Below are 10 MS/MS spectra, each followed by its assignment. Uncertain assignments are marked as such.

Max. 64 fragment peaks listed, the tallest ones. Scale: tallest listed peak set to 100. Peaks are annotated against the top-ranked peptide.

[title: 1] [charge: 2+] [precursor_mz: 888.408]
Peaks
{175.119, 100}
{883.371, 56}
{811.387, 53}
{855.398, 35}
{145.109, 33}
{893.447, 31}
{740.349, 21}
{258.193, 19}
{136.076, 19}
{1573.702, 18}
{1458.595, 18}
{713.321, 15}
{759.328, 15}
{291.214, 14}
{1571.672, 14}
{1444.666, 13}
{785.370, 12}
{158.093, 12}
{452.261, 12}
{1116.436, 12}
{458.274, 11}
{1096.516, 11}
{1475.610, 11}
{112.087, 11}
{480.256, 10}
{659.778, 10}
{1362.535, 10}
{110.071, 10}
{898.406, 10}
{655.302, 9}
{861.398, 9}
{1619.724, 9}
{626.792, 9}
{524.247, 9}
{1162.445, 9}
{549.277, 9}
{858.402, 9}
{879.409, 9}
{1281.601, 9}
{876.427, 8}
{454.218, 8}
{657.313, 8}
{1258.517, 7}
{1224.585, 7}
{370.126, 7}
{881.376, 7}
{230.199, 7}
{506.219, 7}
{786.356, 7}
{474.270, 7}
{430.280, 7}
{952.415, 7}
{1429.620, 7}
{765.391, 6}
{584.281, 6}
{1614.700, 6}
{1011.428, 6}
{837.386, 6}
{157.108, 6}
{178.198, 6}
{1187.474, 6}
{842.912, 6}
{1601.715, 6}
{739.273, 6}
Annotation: y1 at 175.119 | y4 at 524.247 | y6 at 765.391 | y7 at 893.447 | b1 at 258.193 | b3 at 480.256 | b6 at 883.371 | b7 at 1011.428 | b12 at 1601.715 | y1-H2O at 157.108 | y1-NH3 at 158.093 | y7-NH3 at 876.427 | a1 at 230.199 | a3 at 452.261 | a12 at 1573.702 | p-H2O++ at 879.409 | R-NH3 immonium at 112.087 | Y immonium at 136.076 | cleaved tag at 145.109
What it could be:
* [+144.1021]-LAEC[+57.0215]QDQLQGYER with a sodium ion in place of a proton (+21.982 Da) (unlocalised), probability 0.90
Protein match: Outer dense fiber protein 2 (Odf2, A3KGV1)

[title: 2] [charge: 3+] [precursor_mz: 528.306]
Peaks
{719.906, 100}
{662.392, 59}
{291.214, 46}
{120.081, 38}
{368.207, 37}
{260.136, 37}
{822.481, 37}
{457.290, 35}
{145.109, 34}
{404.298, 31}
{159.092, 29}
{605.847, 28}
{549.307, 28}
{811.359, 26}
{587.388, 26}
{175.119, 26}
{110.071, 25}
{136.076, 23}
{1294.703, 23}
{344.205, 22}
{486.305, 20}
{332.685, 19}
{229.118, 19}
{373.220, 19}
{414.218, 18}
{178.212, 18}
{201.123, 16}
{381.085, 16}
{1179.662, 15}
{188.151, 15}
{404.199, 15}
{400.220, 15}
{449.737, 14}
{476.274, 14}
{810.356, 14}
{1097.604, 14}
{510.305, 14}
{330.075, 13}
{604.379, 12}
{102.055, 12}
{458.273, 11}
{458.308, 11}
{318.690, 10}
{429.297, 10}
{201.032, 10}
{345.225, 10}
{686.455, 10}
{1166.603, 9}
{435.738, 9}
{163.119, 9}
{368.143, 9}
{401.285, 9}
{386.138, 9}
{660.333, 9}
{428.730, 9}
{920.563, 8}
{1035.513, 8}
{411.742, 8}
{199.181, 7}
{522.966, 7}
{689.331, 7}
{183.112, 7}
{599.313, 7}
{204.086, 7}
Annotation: y1 at 291.214 | y2 at 404.298 | y6 at 822.481 | y6++ at 411.742 | y8 at 1097.604 | y8++ at 549.307 | y9++ at 605.847 | y10++ at 662.392 | b1 at 260.136 | b2 at 373.220 | b3 at 486.305 | a2 at 345.225 | a3 at 458.308 | F immonium at 120.081 | cleaved tag at 145.109
What it could be:
* [+144.1021]-DLLFQPVAELK[+144.1021] plus a sodium ion in place of a proton (+21.982 Da), site not determined, probability 0.90
Protein match: ATP-dependent 6-phosphofructokinase, platelet type (Pfkp, Q9WUA3)

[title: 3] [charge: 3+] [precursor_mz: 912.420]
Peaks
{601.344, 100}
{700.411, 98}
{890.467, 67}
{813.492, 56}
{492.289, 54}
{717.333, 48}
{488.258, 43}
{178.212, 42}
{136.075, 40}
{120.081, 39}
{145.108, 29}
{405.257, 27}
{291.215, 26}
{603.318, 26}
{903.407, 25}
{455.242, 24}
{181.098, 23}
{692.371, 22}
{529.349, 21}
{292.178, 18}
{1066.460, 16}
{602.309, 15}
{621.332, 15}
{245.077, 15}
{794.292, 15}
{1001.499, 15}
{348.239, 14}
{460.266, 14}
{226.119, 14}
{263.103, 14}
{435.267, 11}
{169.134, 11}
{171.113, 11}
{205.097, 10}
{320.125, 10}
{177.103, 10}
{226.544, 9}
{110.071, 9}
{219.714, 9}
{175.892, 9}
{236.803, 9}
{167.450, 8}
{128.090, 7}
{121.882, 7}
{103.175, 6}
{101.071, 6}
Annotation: y1 at 291.215 | y2 at 348.239 | y3 at 405.257 | y4 at 492.289 | y5 at 621.332 | y6 at 692.371 | y8 at 890.467 | b1 at 292.178 | b2 at 455.242 | b3 at 602.309 | b4 at 717.333 | b6 at 903.407 | b7 at 1066.460 | y5-H2O at 603.318 | y9-NH3 at 1001.499 | GF-CO internal at 177.103 | GF internal at 205.097 | QP internal at 226.119 | DE internal at 245.077 | FN[+0.9840] internal at 263.103 | FN[+0.9840]G internal at 320.125 | Q immonium at 101.071 | F immonium at 120.081 | Y immonium at 136.075 | cleaved tag at 145.108
What it could be:
* [+144.1021]-FYFN[+0.9840]GEYAGFDEMQPTAESGGK[+144.1021] as its M+1 isotope, probability 0.90
Protein match: Phosphoserine phosphatase (Psph, Q99LS3)

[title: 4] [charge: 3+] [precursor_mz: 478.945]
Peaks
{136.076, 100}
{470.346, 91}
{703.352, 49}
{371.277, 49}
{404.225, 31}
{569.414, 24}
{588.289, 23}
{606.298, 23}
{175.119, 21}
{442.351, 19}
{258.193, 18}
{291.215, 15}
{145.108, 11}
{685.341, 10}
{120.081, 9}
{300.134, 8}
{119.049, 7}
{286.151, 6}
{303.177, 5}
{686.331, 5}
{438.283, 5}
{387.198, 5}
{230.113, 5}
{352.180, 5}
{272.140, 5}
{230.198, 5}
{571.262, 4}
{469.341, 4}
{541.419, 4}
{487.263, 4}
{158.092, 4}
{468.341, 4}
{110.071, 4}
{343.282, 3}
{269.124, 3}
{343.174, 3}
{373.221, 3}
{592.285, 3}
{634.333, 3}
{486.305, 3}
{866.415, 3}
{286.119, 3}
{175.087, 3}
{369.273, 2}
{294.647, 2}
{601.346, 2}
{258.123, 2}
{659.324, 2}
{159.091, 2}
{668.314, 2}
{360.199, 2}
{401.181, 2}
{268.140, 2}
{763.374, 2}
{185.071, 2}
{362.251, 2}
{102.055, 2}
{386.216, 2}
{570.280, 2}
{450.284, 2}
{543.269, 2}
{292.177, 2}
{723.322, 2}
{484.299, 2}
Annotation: y1 at 175.119 | y2 at 303.177 | y3 at 404.225 | y4 at 606.298 | y5 at 703.352 | y5++ at 352.180 | y6 at 866.415 | b1 at 258.193 | b2 at 371.277 | b3 at 470.346 | b4 at 569.414 | y1-NH3 at 158.092 | y2-NH3 at 286.151 | y3-H2O at 386.216 | y3-NH3 at 387.198 | y4-H2O at 588.289 | y4-H2O++ at 294.647 | y5-H2O at 685.341 | y5-NH3 at 686.331 | y5-H2O++ at 343.174 | a1 at 230.198 | a2 at 343.282 | a3 at 442.351 | a4 at 541.419 | TQ internal at 230.113 | PW[+15.9949]-CO internal at 272.140 | PW[+15.9949] internal at 300.134 | PW[+15.9949]T internal at 401.181 | Y immonium at 136.076 | W immonium at 159.091 | cleaved tag at 145.108
What it could be:
* [+144.1021]-LLVVYPW[+15.9949]TQR, probability 0.75
* anything else, probability 0.25

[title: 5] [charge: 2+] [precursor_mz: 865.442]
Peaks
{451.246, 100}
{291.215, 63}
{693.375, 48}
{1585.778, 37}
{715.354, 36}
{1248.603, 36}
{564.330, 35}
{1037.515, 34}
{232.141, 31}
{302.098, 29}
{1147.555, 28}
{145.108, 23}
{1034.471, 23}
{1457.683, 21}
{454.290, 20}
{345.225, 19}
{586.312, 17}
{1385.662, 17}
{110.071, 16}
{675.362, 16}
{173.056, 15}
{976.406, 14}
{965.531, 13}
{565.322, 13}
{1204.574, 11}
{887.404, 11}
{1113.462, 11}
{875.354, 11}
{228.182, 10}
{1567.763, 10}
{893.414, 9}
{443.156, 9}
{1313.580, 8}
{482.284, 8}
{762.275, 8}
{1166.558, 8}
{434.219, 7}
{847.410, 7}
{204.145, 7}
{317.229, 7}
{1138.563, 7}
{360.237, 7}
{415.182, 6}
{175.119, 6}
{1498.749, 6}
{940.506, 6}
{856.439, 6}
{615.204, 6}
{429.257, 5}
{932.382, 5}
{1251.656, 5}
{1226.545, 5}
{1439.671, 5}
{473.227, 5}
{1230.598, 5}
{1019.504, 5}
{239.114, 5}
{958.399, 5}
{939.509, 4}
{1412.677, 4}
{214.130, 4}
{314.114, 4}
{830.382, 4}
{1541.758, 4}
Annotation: y1 at 291.215 | y2 at 451.246 | y3 at 564.330 | y4 at 693.375 | y5 at 830.382 | y6 at 887.404 | y7 at 1034.471 | y8 at 1147.555 | y9 at 1248.603 | y10 at 1385.662 | y11 at 1498.749 | b1 at 232.141 | b2 at 345.225 | b3 at 482.284 | b8 at 1037.515 | b9 at 1166.558 | b11 at 1439.671 | y2-NH3 at 434.219 | y4-H2O at 675.362 | y9-H2O at 1230.598 | b4-H2O at 565.322 | b8-H2O at 1019.504 | a1 at 204.145 | a2 at 317.229 | a3 at 454.290 | a9 at 1138.563 | p-H2O++ at 856.439 | HT internal at 239.114 | H immonium at 110.071 | cleaved tag at 145.108
What it could be:
* [+144.1021]-SLHTLFGDELC[+57.0215]K[+144.1021], carrying a sodium ion in place of a proton (+21.982 Da) at an undetermined site, probability 0.90
Protein match: Albumin (ALB, P02769)

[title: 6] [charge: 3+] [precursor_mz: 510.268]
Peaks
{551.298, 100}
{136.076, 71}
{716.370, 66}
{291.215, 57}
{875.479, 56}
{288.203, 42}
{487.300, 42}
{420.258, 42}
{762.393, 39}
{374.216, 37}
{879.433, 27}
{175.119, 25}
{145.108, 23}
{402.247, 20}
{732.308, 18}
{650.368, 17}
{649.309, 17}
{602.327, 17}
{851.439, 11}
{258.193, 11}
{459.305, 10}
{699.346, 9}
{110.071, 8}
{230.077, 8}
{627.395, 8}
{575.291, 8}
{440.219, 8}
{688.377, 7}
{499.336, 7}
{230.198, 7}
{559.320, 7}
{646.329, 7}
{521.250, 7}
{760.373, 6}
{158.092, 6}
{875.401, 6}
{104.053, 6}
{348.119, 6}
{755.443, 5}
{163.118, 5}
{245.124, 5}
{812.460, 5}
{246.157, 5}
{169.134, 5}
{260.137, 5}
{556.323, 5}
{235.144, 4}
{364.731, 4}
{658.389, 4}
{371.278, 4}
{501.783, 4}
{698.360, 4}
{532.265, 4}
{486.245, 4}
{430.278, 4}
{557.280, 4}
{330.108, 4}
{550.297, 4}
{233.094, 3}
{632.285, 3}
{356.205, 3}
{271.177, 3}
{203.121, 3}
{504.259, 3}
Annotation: y1 at 291.215 | y2 at 420.258 | y3 at 551.298 | y4 at 650.368 | b1 at 246.157 | b2 at 374.216 | b3 at 487.300 | b4 at 602.327 | b5 at 716.370 | b6 at 879.433 | y2-H2O at 402.247 | b2-H2O at 356.205 | b5-H2O at 698.360 | b5-NH3 at 699.346 | a3 at 459.305 | a5 at 688.377 | a6 at 851.439 | N[+0.9840]N internal at 230.077 | M immonium at 104.053 | Y immonium at 136.076 | cleaved tag at 145.108
What it could be:
* [+144.1021]-TQIN[+0.9840]NYVMEK[+144.1021], probability 0.98
Protein match: Serine (or cysteine) peptidase inhibitor, clade A, member 1F (Serpina1f, G3X9Z5)

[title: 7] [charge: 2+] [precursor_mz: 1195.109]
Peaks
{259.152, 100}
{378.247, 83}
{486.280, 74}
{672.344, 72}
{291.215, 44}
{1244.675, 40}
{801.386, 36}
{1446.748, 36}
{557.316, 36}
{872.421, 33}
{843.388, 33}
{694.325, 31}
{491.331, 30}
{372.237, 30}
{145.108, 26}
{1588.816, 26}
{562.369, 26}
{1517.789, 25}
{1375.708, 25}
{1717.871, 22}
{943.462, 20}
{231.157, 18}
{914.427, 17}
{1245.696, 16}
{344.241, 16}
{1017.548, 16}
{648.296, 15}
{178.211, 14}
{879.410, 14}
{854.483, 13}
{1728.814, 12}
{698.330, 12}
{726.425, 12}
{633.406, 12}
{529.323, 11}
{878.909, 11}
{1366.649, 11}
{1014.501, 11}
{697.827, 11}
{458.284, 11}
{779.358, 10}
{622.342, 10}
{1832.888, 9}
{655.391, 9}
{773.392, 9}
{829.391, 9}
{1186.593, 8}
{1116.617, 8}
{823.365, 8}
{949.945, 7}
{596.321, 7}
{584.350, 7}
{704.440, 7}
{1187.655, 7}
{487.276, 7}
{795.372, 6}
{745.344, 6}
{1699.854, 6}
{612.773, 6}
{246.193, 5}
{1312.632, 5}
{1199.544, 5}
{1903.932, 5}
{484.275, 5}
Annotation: none
What it could be: no peptide assigned

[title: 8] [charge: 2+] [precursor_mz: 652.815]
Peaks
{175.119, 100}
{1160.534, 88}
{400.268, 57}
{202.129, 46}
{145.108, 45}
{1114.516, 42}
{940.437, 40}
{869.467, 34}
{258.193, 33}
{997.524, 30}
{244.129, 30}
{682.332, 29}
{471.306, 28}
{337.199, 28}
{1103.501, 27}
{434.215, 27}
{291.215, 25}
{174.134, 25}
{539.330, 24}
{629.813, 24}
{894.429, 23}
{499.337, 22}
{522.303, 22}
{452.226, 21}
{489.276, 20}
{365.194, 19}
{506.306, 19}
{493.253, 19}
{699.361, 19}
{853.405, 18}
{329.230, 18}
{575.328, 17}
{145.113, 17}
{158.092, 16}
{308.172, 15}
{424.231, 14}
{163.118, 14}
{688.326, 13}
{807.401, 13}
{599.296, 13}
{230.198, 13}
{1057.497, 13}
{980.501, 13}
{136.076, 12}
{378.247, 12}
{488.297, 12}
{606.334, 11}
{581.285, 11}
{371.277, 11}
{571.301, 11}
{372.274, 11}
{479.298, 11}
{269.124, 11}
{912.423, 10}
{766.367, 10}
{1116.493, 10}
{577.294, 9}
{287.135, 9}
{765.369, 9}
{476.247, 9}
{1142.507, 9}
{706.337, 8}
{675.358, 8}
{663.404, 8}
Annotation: y1 at 175.119 | y4 at 476.247 | y5 at 577.294 | y6 at 706.337 | y7 at 853.405 | y8 at 940.437 | y9 at 1103.501 | b1 at 202.129 | b2 at 365.194 | b3 at 452.226 | b4 at 599.296 | y1-NH3 at 158.092 | y2-NH3 at 287.135 | y6-H2O at 688.326 | b3-H2O at 434.215 | b4-H2O at 581.285 | b7-H2O at 912.423 | a1 at 174.134 | a2 at 337.199 | a3 at 424.231 | a4 at 571.301 | Y immonium at 136.076 | cleaved tag at 145.108
What it could be:
* [+144.1021]-GYSFT[+27.9949]TTAER, probability 0.65
* [+144.1021]-GYSFTT[+27.9949]TAER, probability 0.25

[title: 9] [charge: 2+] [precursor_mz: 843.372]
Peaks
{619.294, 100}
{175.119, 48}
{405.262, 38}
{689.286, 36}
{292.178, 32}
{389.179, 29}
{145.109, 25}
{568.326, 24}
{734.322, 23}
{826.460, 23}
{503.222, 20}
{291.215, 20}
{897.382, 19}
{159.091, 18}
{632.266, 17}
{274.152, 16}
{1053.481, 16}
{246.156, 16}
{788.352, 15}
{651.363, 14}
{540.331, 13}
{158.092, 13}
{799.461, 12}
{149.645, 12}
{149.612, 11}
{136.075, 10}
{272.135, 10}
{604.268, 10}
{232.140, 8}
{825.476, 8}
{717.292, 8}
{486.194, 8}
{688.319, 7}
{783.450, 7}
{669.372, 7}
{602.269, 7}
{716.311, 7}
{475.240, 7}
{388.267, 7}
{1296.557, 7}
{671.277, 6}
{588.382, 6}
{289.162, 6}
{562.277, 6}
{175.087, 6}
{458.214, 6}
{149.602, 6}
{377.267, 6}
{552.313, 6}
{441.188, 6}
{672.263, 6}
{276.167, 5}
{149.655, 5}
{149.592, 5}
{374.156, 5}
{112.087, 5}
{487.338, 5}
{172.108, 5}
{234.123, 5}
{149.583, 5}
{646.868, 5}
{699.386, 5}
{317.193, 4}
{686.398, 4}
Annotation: y1 at 175.119 | y2 at 232.140 | y3 at 289.162 | y4 at 475.240 | y5 at 562.277 | y6 at 619.294 | y7 at 734.322 | y8 at 897.382 | y10 at 1053.481 | y12 at 1296.557 | b1 at 274.152 | b2 at 389.179 | b3 at 503.222 | b4 at 632.266 | b5 at 689.286 | b6 at 788.352 | y1-NH3 at 158.092 | y3-NH3 at 272.135 | y4-NH3 at 458.214 | y6-NH3 at 602.269 | y7-H2O at 716.311 | y7-NH3 at 717.292 | b3-NH3 at 486.194 | b5-H2O at 671.277 | b5-NH3 at 672.263 | a1 at 246.156 | a4 at 604.268 | R-NH3 immonium at 112.087 | Y immonium at 136.075 | W immonium at 159.091 | cleaved tag at 145.109
What it could be:
* [+144.1021]-EDNEGVYN[+0.9840]GSWGGR as its M+1 isotope, probability 0.90
Protein match: Alpha-aminoadipic semialdehyde dehydrogenase (Aldh7a1, Q9DBF1)

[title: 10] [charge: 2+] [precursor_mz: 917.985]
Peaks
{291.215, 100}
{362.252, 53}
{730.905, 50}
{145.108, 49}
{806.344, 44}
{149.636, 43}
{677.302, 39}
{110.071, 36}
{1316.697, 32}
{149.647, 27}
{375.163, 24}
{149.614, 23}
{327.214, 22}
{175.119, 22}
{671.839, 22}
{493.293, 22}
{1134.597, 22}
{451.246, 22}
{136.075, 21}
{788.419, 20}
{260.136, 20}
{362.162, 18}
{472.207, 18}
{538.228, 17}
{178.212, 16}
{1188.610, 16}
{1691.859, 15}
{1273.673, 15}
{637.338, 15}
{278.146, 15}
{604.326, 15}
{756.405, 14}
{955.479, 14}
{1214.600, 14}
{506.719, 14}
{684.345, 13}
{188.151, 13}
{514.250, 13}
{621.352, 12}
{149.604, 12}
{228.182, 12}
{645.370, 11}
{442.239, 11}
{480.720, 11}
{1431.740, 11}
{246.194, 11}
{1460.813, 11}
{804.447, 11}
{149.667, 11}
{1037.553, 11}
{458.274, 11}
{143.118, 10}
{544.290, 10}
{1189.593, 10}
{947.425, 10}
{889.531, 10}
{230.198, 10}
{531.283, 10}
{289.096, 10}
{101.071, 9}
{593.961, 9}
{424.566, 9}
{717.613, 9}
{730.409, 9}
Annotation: y1 at 291.215 | y2 at 362.252 | y3 at 493.293 | y4 at 621.352 | y9 at 1134.597 | y12 at 1460.813 | y12++ at 730.905 | y13++ at 788.419 | b1 at 260.136 | b2 at 375.163 | b11++ at 671.839 | y4-NH3 at 604.326 | y10-NH3 at 1273.673 | y10-NH3++ at 637.338 | b5-NH3 at 684.345 | GIR internal at 327.214 | N[+0.9840]GIR internal at 442.239 | PSSLE internal at 514.250 | Q immonium at 101.071 | cleaved tag at 145.108
What it could be:
* [+144.1021]-DN[+0.9840]GIRPSSLEQMAK[+144.1021], probability 0.99
Protein match: Trifunctional enzyme subunit beta, mitochondrial (Hadhb, Q99JY0)

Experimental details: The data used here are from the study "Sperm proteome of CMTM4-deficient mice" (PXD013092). Sample organism: Mus musculus. Sample conditions: material: sperm; itraq mix: Cmtm4 knockout and wild type. The sample was digested using trypsin. Spectra were acquired on Q Exactive.